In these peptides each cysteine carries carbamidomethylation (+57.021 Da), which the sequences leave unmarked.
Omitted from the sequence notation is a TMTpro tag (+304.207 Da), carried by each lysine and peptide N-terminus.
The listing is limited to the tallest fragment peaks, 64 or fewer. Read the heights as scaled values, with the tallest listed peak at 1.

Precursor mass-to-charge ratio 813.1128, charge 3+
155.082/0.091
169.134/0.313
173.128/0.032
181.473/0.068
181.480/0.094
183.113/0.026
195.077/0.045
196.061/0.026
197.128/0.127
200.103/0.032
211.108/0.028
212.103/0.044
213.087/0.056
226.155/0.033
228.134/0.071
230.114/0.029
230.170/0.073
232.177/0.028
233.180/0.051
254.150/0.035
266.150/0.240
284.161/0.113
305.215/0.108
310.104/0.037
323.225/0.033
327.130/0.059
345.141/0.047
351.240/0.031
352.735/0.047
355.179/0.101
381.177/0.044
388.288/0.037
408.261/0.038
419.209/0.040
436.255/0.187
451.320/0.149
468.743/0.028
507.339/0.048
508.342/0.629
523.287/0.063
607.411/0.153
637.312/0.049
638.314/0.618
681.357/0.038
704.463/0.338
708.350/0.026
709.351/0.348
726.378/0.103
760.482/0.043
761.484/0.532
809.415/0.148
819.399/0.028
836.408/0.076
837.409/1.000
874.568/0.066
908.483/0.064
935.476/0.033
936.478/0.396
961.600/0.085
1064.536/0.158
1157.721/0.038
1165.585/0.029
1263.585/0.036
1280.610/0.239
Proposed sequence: MSDAQVQTDPVSIGPVGK, 99%
Modified residues: only the fixed ones
Chemical formula: C93[13C]14H179N23[15N]4O34S
Calculated mass: 2436.3180 Da
Mass error: -0.6 ppm
Explained intensity: 85%
Cleavages seen: 16 of 17
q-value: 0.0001
From protein: Breast carcinoma-amplified sequence 1 homolog (Bcas1, Q80YN3)
Position in protein: 614-631
Species: Mus musculus
Precursor neutral mass: 2436.317 Da
Order taken from the database: P10-V11
Matched peaks:
| m/z | ion |
|---|---|
| 837.409 | b5 |
| 508.342 | y2 |
| 638.314 | b3 |
| 761.484 | y5 |
| 936.478 | b6 |
| 709.351 | b4 |
| 704.463 | y4 |
| 169.134 | int. PV-CO |
| 266.150 | int. PVS-H2O |
| 1280.610 | b9 |
| 436.255 | b1 |
| 1064.536 | b7 |
| 607.411 | y3 |
| 451.320 | y1 |
| 809.415 | a5 |
| 197.128 | int. PV |
| 284.161 | int. PVS |
| 305.215 | intact tag |
| 155.082 | int. GP |
| 961.600 | y7 |
| 228.134 | int. QV |
| 874.568 | y6 |
| 908.483 | a6 |
| 523.287 | b2 |
| 327.130 | int. QTD-H2O |
| 213.087 | int. DP |
| 352.735 | y4++ |
| 345.141 | int. QTD |
| 212.103 | int. QT-H2O |
| 408.261 | a1 |
| 681.357 | a4 |
| 1157.721 | y9 |
| 1263.585 | b9-NH3 |
| 254.150 | int. GPV |
| 200.103 | int. AQ |
| 1165.585 | b8 |
| 230.114 | int. QT |
| 819.399 | b5-H2O |

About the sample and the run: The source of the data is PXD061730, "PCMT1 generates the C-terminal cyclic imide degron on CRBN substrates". The study covers Homo sapiens and Mus musculus. Protein digestion was performed with trypsin. Precursors were fragmented using HCD; instrument: Orbitrap Eclipse.